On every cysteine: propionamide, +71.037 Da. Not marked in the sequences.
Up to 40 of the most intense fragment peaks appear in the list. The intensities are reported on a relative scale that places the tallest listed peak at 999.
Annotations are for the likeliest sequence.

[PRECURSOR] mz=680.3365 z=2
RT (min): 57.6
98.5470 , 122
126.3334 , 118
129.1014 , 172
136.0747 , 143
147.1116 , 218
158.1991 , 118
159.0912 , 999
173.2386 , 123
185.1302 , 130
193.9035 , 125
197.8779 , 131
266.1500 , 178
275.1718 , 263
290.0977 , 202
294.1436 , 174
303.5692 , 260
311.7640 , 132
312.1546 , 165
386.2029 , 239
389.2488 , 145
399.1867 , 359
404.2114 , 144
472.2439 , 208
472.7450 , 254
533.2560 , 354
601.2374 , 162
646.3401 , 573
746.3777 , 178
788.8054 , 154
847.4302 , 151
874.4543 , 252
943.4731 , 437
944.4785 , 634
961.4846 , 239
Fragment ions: 147.1116 y(1); 275.1718 y(2); 404.2114 y(3); 533.2560 y(4); 646.3401 y(5); 874.4543 y(7); 961.4846 y(8); 312.1546 b(3); 399.1867 b(4); 601.2374 b(6); 129.1014 y(1)-H2O; 386.2029 y(3)-H2O; 943.4731 y(8)-H2O; 472.2439 y(8)-H2O++; 294.1436 b(3)-H2O; 290.0977 SSD internal
Proposed sequence: [-17.0265]-QSLSSDIIEEQK (confident)
Modified residues: cyclisation to pyroglutamate on the N-terminus
Molecular formula: C57H94N14O24
Monoisotopic mass: 1358.6565 Da
Explained intensity: 50%
Bond coverage: 9 of 11
From protein: Ribosyldihydronicotinamide dehydrogenase [quinone] (NQO2, Q3SZT2)
Order taken from the database: Q1-L3

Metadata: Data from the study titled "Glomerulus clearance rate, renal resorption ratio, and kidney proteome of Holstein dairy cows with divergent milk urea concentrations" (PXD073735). Organism of origin: Bos taurus. The sample: strain: German Holstein; material: kidney cortex and medulla; medium: total mixed ration, 15% crude protein. For digestion, trypsin was used. The measurements were made on Q Exactive HF.